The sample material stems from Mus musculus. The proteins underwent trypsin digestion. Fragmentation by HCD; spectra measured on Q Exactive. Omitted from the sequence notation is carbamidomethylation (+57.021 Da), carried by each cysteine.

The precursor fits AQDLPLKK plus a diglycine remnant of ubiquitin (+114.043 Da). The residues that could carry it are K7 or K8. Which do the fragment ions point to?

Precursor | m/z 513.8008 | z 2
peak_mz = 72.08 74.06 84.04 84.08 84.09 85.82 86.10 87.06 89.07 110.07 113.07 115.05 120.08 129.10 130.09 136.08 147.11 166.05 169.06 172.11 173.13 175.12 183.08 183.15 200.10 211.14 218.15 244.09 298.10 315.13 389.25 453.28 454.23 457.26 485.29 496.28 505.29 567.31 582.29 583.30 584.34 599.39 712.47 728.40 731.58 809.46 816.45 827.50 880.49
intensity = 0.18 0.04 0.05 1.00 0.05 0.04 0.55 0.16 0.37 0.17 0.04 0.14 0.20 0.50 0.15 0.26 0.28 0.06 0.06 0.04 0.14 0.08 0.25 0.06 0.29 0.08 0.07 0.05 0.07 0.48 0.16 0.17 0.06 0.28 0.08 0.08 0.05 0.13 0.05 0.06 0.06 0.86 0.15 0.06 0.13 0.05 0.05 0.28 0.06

The modification must be on K7, not on K8, to fit y1 at 147.11 and b7 at 880.49. The peptide is AQDLPLK[GG]K; the site is K7.

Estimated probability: 0.99
Peak identities: 84.04 is imm Q-NH3, 84.08 is imm K-NH3, 86.10 is imm L/I, 129.10 is y1-H2O, 130.09 is y1-NH3, 147.11 is y1, 172.11 is a2, 183.08 is b2-NH3, 183.15 is int. LP-CO, 200.10 is b2, 211.14 is int. LP, 244.09 is int. QD, 298.10 is b3-NH3, 315.13 is b3, 389.25 is y2, 453.28 is int. PLK[GG], 454.23 is int. QDLP, 505.29 is p-NH3²⁺, 599.39 is y4, 712.47 is y5, 827.50 is y6, 880.49 is b7